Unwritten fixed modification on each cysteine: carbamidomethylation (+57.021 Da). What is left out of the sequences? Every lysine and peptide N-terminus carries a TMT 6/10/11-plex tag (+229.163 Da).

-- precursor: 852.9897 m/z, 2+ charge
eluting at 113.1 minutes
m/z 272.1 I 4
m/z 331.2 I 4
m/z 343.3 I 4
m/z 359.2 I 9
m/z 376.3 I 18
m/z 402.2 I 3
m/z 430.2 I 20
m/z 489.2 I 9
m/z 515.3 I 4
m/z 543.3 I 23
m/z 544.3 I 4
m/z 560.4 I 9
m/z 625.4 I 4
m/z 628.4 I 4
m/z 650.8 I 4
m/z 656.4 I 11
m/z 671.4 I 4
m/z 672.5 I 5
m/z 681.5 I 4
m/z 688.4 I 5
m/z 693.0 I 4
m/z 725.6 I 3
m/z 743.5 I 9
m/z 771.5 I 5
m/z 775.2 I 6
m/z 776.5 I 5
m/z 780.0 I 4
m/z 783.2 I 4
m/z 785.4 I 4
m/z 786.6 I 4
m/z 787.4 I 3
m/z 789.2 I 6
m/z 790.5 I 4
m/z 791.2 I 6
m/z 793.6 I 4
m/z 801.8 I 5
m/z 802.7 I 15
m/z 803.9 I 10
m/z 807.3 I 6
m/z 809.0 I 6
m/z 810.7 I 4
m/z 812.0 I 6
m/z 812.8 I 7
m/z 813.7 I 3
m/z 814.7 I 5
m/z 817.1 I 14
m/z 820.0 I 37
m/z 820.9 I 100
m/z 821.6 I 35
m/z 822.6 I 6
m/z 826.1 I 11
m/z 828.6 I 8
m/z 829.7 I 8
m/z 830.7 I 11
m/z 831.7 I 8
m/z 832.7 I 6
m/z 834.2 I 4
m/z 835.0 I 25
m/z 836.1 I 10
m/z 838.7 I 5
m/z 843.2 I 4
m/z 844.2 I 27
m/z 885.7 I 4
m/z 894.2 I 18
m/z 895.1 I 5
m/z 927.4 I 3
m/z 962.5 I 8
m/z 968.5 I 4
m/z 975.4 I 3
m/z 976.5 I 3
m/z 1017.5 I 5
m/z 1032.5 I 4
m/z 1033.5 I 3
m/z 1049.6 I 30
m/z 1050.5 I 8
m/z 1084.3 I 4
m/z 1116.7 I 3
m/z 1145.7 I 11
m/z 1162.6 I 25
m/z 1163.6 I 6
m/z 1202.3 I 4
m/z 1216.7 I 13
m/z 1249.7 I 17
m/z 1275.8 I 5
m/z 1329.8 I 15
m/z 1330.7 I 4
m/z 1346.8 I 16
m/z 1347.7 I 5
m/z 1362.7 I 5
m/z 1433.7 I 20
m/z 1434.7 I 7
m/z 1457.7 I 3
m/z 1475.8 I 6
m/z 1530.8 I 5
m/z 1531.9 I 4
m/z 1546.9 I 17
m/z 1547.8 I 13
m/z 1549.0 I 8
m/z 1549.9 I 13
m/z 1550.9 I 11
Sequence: EAILSCNQALK, 0.99
Chemical formula: C68[13C]8H131N17[15N]2O22S
Theoretical neutral mass: 1703.9646 Da
Error: +0.2 ppm
Share of listed intensity explained: 32%
Source protein: Superkiller complex protein 3 (Skic3, F8VPK0)
Position in protein: 324-334
Species: Mus musculus
Stretches of unproven order: C6-N7
Annotated peaks:
1049.6	y7
844.2	precursor-H2O^2
1162.6	y8
543.3	b3
430.2	b2
376.3	y1
1346.8	y10
1329.8	b10 or y10-NH3
1216.7	b9
656.4	b4
1145.7	b8
359.2	b1
743.5	b5
560.4	y3
1050.5	y7+i
962.5	y6
1163.6	y8+i
1017.5	b7
1347.7	y10+i
688.4	y4
1275.8	y9
331.2	a1
671.4	y4-NH3
628.4	a4
1032.5	y7-NH3
544.3	b3+i
515.3	a3
402.2	a2

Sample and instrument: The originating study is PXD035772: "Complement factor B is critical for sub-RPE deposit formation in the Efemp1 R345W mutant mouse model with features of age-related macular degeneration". The material is from Mus musculus. Proteolytic enzyme: trypsin. The mass spectrometer used was Orbitrap Fusion Lumos, with CID as the fragmentation method. Fragment masses are of low resolution, good to about 0.5 m/z.